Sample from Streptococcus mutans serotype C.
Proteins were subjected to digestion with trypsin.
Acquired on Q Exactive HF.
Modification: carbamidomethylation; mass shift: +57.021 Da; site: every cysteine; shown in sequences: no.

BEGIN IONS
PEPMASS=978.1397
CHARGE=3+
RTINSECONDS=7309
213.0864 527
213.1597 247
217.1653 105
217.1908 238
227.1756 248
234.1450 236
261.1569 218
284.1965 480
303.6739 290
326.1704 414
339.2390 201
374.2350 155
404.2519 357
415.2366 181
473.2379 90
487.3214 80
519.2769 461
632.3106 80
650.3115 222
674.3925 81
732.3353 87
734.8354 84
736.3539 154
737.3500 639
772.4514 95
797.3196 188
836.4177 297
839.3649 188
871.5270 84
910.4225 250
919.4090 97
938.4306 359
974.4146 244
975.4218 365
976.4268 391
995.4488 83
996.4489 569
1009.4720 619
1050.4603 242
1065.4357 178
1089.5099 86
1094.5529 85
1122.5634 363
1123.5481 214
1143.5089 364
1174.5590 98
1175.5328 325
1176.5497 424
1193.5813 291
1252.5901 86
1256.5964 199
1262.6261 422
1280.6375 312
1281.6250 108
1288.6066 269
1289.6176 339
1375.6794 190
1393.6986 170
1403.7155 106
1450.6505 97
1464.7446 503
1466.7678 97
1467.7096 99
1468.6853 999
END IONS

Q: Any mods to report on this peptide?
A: Yes, report deamidation on N24.

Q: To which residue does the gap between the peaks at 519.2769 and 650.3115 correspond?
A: For a gap of 131.0346, the match is methionine (M), with residue mass 131.0405.

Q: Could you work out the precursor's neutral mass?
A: First m/z − 1.00728, then × 3: 2931.397 Da.

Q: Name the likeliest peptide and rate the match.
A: LVMDGGEHVAIASLAPDLFCVSMN[+0.9840]GLSK
Match confidence: 99%

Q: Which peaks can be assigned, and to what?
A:
| m/z | ion |
|---|---|
| 213.0864 | PD internal |
| 213.1597 | b2 |
| 234.1450 | y2 |
| 261.1569 | LF internal |
| 284.1965 | VAI internal |
| 326.1704 | PDL internal |
| 404.2519 | y4 |
| 473.2379 | PDLF internal |
| 519.2769 | y5 |
| 632.3106 | y6-H2O |
| 650.3115 | y6 |
| 732.3353 | PDLFCV internal |
| 734.8354 | y13^2+ |
| 737.3500 | y7 |
| 836.4177 | y8 |
| 839.3649 | b8 |
| 938.4306 | b9 |
| 996.4489 | y9 |
| 1009.4720 | b10 |
| 1122.5634 | b11 |
| 1143.5089 | y10 |
| 1193.5813 | b12 |
| 1256.5964 | y11 |
| 1262.6261 | b13-H2O |
| 1280.6375 | b13 |
| 1375.6794 | b14-H2O |
| 1393.6986 | b14 |
| 1450.6505 | y13-H2O |
| 1464.7446 | b15 |
| 1468.6853 | y13 |

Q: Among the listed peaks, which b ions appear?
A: b2, b8, b9, b10, b11, b12, b13, b14 and b15.